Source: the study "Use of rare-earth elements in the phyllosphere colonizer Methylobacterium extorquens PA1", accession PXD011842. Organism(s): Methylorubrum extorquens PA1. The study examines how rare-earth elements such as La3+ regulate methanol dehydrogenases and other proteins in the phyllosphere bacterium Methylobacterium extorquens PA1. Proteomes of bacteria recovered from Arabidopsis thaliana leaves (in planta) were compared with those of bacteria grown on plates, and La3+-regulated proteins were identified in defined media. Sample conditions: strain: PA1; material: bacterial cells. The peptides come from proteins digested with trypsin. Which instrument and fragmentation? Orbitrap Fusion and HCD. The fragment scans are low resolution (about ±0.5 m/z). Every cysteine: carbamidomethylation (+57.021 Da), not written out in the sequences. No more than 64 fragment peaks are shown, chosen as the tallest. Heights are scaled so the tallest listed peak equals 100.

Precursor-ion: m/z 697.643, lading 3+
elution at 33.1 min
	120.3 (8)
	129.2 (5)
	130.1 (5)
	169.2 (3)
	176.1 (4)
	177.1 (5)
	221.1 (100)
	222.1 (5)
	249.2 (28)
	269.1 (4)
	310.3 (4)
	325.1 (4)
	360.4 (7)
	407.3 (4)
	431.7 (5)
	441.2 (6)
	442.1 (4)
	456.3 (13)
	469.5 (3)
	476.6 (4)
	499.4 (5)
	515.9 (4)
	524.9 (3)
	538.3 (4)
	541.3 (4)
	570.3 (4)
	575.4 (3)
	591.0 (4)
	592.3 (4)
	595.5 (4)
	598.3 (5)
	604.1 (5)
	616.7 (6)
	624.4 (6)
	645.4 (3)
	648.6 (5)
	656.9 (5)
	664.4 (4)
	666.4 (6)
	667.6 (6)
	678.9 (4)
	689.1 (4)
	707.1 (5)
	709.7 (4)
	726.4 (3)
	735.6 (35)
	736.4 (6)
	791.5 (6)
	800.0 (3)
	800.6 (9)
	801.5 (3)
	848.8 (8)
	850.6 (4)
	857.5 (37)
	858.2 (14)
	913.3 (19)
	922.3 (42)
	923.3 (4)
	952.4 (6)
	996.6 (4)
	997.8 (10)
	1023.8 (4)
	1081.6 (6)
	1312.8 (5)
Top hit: TFEDEGTTEEASQAEYRK
ID confidence: 0.99
Modified residues: none
Chemical formula: C87H131N23O37
Calculated mass: 2089.9076 Da
Share of listed intensity explained: 56%
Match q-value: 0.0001
Protein match: Trigger factor (tig, A9W5F4)
Position in protein: 338-355
Protein's organism: Methylorubrum extorquens
Measured neutral mass: 2089.907 Da
Order not shown by the fragments: T1-F2, T7-E9, A11-Q13, E15-K18
Fragment assignments: {"120.3": "F immonium", "129.2": "y1-H2O+", "221.1": "a2+", "249.2": "b2+", "541.3": "y9++", "570.3": "b10++", "595.5": "y4+", "666.4": "y5+", "707.1": "y12++", "735.6": "y13++", "800.0": "y14++", "857.5": "y15++", "913.3": "y16-H2O++ or y16-NH3++", "922.3": "y16++", "952.4": "y8+", "1081.6": "y9+"}